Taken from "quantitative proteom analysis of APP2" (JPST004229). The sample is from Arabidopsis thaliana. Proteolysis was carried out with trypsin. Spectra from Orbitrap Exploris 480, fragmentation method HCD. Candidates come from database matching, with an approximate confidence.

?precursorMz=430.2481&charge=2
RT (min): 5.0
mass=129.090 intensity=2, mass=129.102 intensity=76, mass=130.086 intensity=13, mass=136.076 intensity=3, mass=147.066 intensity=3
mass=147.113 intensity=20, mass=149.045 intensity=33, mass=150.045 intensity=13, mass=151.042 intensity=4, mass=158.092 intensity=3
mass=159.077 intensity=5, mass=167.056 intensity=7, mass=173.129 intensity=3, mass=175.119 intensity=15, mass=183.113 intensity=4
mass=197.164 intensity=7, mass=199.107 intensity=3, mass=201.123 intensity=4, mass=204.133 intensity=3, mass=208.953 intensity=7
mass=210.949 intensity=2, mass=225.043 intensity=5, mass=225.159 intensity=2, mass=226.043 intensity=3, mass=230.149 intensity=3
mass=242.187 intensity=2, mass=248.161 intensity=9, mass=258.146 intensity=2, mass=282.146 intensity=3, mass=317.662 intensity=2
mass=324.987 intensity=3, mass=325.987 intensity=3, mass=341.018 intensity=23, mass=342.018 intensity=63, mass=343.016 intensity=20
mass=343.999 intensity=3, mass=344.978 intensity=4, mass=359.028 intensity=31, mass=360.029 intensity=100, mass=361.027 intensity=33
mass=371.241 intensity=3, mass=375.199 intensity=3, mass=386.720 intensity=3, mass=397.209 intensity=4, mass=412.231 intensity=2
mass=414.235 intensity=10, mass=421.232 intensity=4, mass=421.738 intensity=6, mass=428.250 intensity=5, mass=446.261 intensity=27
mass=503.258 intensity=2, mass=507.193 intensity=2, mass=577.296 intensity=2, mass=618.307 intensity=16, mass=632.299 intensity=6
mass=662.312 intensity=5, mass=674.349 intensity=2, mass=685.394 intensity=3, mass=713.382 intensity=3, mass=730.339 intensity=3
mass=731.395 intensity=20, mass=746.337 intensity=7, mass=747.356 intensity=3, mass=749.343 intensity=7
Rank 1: KLGDPTTK (98%)
Formula: C37H66N10O13 | Theoretical neutral mass: 858.4811 Da | Error: +0.7 ppm | Intensity explained: 32% | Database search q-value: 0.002 | Species: Arabidopsis thaliana | Precursor neutral mass: 858.482 Da | Specificity: one end was not made by the enzyme | Order taken from the database: G3-D4, P5-T6
Fragment annotation:
  147.113 y(1)
  248.161 y(2)
  446.261 y(4)
  618.307 y(6)
  731.395 y(7)
  242.187 b(2)
  414.235 b(4)
  713.382 b(7)
  129.102 y(1)-H2O
  130.086 y(1)-NH3
  230.149 y(2)-H2O
  428.250 y(4)-H2O
  225.159 b(2)-NH3
  397.209 b(4)-NH3
  199.107 b(4)-NH3²⁺
  421.738 p-NH3²⁺